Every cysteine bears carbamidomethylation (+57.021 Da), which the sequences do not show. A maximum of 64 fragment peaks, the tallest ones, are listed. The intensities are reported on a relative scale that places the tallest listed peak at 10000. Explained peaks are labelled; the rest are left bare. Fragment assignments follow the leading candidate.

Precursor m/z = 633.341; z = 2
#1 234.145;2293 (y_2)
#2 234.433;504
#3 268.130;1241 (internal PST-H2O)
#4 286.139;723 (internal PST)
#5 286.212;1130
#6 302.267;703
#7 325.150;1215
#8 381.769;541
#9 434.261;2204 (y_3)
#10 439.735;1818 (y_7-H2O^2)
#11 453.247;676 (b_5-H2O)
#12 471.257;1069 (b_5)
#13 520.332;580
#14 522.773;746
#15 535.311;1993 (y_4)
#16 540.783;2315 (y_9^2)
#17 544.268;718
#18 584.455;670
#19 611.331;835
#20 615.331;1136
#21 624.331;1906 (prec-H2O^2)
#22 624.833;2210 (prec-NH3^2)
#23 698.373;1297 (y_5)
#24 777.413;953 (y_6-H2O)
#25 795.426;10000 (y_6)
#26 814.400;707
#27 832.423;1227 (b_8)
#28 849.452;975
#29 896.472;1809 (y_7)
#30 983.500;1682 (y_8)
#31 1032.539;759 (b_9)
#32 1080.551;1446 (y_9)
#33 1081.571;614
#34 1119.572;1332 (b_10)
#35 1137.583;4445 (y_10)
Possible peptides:
- KGPSTPYTK[Lactyl]SK [leaning, 75%]
Precursor neutral mass: 1264.667 Da

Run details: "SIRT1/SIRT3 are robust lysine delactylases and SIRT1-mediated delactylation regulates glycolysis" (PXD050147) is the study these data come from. Source species: Homo sapiens. Recorded for this sample: strain: HepG2; material: cells; health: hepatoblastoma; genotype: SIRT1 knockout; extract: lysine lactylation peptide enrichment (pan anti-Kla). The sample was digested using trypsin. Tandem mass spectra were obtained on Q Exactive HF by means of HCD fragmentation.